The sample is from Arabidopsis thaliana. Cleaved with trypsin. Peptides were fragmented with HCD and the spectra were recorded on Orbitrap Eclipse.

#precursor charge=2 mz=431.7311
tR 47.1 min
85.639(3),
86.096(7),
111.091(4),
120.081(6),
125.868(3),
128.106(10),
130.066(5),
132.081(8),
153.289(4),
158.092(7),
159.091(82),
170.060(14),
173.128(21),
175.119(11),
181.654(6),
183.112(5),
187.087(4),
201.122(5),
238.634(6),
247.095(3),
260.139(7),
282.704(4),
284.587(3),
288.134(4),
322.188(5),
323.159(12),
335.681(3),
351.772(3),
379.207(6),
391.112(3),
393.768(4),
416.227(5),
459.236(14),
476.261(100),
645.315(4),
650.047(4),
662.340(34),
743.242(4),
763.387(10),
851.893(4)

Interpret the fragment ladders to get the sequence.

With m/z 431.7311 and charge 2+, the precursor has a neutral mass of 861.448 Da.

The y series is read from the C-terminus and starts from water plus a proton (19.018):
y1 175.119: +156.101 = R
y2 322.188: +147.069 = F
y3 379.207: +57.019 = G
y4 476.261: +97.054 = P
y5 662.340: +186.079 = W
y6 763.387: +101.047 = T
From the end of the y ladder to the whole peptide (MH+): 99.07 = V

The matched peptide is VTWPGFR, calculated mass 861.450 Da.

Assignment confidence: secure
Fragment ions:
ion	m/z
imm(F)	120.081
y1-NH3	158.092
imm(W)	159.091
a2	173.128
y1	175.119
b2-H2O	183.112
b2	201.122
y4^2	238.634
internal TW-CO	260.139
internal TW	288.134
y2	322.188
y5-NH3^2	323.159
y3	379.207
y4-NH3	459.236
y4	476.261
y5-NH3	645.315
y5	662.340
y6	763.387